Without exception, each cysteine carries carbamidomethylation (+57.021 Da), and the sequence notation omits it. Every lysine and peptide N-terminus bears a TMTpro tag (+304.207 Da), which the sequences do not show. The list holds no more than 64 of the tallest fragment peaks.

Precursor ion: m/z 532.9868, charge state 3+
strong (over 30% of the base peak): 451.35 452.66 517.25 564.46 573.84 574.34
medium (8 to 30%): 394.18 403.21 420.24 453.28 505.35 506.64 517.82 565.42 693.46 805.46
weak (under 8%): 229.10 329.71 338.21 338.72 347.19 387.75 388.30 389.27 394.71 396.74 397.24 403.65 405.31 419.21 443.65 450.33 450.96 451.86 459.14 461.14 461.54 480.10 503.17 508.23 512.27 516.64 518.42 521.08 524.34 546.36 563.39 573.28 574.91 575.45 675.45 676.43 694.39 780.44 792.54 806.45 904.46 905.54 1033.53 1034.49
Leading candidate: AGAATEVELK - 0.99
Chemical formula: C58[13C]14H123N13[15N]4O22
Calculated mass: 1595.9380 Da
Bonds covered: 4 of 9
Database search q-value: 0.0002
Residues whose order the peaks leave open: A1-E6
Ion assignments:
* 329.71 = b5-H2O^2+
* 347.19 = y3^2+
* 394.18 = b6-H2O^2+
* 396.74 = y4^2+
* 403.21 = b6^2+
* 451.35 = y1
* 452.66 = b7^2+
* 517.25 = b8^2+
* 546.36 = y2-H2O
* 564.46 = y2
* 565.42 = y2 iso1
* 573.84 = b9^2+
* 675.45 = y3-H2O
* 693.46 = y3
* 694.39 = y3 iso1
* 805.46 = b6
* 806.45 = b6 iso1
* 904.46 = b7
* 905.54 = b7 iso1
* 1033.53 = b8
* 1034.49 = b8 iso1

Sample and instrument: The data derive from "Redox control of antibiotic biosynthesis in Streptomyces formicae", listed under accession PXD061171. Sample species: Streptomyces formicae. Sample conditions: material: whole-cell biomass; medium: SFM agar; time: 5 days growth. Proteins were subjected to digestion with trypsin. Instrument: Orbitrap Eclipse (fragmentation by CID). MS2 resolution: low (0.5 m/z tolerance).